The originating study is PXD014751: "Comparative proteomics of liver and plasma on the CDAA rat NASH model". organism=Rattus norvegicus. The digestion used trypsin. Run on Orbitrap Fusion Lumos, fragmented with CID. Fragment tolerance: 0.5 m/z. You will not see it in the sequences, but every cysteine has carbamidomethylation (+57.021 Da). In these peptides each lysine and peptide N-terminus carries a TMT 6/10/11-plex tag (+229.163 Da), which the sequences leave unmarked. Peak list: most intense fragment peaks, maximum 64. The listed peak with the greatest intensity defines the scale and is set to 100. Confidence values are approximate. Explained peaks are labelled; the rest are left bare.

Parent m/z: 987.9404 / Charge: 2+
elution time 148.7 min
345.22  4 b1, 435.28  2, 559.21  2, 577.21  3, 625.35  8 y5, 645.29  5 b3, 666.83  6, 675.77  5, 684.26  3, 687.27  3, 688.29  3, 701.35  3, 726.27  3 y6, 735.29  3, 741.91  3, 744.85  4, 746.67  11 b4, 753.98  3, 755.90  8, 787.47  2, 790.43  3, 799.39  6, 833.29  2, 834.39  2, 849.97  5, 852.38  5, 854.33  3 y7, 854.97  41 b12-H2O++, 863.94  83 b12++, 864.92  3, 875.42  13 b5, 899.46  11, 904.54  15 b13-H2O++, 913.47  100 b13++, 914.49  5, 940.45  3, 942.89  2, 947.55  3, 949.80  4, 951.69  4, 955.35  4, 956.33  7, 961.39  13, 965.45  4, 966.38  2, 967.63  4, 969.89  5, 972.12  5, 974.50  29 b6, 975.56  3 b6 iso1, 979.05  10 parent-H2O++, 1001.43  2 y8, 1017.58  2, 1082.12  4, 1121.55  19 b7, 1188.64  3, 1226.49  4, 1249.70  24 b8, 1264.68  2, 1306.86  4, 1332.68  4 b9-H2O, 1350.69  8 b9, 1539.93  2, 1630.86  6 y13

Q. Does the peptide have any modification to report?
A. No modifications to list.

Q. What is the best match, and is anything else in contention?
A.
1) DYHTEVFQTCSEVM (prob. 99%)

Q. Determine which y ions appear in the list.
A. y5, y6, y7, y8 and y13.